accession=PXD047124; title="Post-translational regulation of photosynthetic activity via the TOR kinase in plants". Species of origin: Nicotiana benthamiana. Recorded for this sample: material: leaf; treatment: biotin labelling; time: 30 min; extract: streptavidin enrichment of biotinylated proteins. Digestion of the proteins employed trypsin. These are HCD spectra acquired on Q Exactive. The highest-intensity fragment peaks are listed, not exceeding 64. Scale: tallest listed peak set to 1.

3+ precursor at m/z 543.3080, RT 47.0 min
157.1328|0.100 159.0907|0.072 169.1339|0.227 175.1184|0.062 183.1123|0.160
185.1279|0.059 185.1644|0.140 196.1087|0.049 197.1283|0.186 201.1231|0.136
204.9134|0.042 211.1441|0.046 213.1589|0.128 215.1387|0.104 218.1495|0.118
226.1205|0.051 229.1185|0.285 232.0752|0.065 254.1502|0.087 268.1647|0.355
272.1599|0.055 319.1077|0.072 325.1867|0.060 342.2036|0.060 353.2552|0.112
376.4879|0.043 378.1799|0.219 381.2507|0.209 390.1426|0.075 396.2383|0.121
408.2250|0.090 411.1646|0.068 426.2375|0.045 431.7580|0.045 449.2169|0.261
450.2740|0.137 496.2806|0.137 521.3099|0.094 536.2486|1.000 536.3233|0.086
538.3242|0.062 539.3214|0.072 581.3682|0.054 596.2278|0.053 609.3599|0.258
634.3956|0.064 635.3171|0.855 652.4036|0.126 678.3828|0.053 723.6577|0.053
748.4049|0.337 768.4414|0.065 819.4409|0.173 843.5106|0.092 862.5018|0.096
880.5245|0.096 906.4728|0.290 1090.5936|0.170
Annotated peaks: internal-AL-CO = 157.1328; internal-PV-CO = 169.1339; internal-AL = 185.1279; internal-LV-CO = 185.1644; internal-PV = 197.1283; a2 = 201.1231; internal-IP = 211.1441; internal-LV = 213.1589; y2 = 218.1495; b2 = 229.1185; internal-AC(cam) = 232.0752; internal-ALS-H2O = 254.1502; internal-PVA = 268.1647; internal-ALS = 272.1599; internal-SAC(cam) = 319.1077; b3 = 342.2036; y3 = 378.1799; internal-IPVA = 381.2507; internal-SAC(cam)A = 390.1426; y4 = 449.2169; y5 = 536.2486; b5 = 538.3242; internal-PVALSA = 539.3214; a6 = 581.3682; b6 = 609.3599; y6 = 635.3171; y7 = 748.4049; y8 = 819.4409; b9-H2O = 862.5018; b9 = 880.5245; y9 = 906.4728; y11 = 1090.5936
Possible sequences:
1. LDIPVALSALVSAC(cam)AK (firm, 99%)
Modifications: carbamidomethylation on C14; Theoretical neutral mass: 1626.9015 Da; Precursor error: +0.4 ppm; Explained intensity: 75%; Precursor neutral mass: 1626.902 Da; Stretches of unproven order: L1-D2, P4-V5, A15-K16